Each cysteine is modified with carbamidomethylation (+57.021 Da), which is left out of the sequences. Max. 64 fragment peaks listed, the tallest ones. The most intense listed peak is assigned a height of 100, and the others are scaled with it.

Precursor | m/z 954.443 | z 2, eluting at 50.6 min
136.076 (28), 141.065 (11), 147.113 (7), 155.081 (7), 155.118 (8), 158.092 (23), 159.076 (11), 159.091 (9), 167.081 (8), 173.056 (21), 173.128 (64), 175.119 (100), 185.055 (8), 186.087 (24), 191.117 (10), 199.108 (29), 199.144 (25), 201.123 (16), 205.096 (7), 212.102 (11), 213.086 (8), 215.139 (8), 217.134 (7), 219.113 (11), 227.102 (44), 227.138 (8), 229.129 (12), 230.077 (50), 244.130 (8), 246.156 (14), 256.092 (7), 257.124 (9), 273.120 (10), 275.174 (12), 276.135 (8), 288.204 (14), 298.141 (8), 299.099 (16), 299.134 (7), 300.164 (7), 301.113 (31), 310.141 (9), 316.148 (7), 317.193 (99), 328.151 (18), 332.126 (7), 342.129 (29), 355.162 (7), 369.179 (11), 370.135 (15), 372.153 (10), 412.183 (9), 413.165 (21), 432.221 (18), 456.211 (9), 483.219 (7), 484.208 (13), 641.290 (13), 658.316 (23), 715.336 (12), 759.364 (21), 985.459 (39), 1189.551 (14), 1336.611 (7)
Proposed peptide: SIDGGAAFGFPETPEDAAR 99%
Formula: C83H122N22O30
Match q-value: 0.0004
Neutral mass: 1906.871 Da
Explained peaks: y1-NH3 158.092 | internal DG 173.056 | a2 173.128 | y1 175.119 | internal GGA 186.087 | internal AF-CO 191.117 | internal TP 199.108 | b2 201.123 | internal FG 205.096 | internal AF 219.113 | internal PE 227.102 | y2-NH3 229.129 | internal DGG 230.077 | y2 246.156 | internal GGAA 257.124 | internal AFG 276.135 | b3-H2O 298.141 | y3-NH3 300.164 | internal DGGA 301.113 | internal PET-H2O 310.141 | b3 316.148 | y3 317.193 | internal PET 328.151 | internal PED 342.129 | b4-H2O 355.162 | b5-H2O 412.183 | internal PEDA 413.165 | y4 432.221 | b6-H2O 483.219 | y6-NH3 641.290 | y6 658.316 | y7 759.364 | y9 985.459 | y11 1189.551 | y12 1336.611

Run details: The proteins had been digested by trypsin. Fragmentation used: HCD.